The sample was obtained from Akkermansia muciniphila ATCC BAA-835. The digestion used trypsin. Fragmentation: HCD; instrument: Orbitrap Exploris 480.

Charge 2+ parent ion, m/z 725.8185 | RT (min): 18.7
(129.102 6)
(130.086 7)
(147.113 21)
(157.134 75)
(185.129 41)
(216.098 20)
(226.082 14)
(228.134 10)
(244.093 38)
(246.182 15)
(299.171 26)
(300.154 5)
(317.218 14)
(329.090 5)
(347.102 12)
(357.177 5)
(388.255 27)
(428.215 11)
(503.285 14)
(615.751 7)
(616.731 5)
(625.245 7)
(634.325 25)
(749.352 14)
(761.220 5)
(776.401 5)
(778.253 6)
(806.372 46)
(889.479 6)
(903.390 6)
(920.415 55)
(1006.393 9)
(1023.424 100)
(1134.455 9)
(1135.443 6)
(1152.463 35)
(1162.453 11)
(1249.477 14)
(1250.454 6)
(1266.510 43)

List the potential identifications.
ALNECNGDMDAAVK (99%)

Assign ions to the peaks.
147.113 = y1; 246.182 = y2; 317.218 = y3; 388.255 = y4; 503.285 = y5; 634.325 = y6; 749.352 = y7; 806.372 = y8; 920.415 = y9; 1023.424 = y10; 1152.463 = y11; 1266.510 = y12; 185.129 = b2; 299.171 = b3; 428.215 = b4; 129.102 = y1-18; 130.086 = y1-17; 903.390 = y9-17; 1006.393 = y10-17; 1134.455 = y11-18; 1135.443 = y11-17; 1249.477 = y12-17; 625.245 = y12-17^2; 157.134 = a2; 216.098 = NE-28 internal; 226.082 = NE-18 internal; 228.134 = LN internal; 244.093 = NE internal; 329.090 = NEC-18 internal; 347.102 = NEC internal; 357.177 = LNE internal

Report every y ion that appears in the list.
y1, y2, y3, y4, y5, y6, y7, y8, y9, y10, y11 and y12.

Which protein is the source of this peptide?
Elongation factor Ts (tsf, B2UPX5), residues 26 to 39.

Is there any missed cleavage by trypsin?
Count: 0.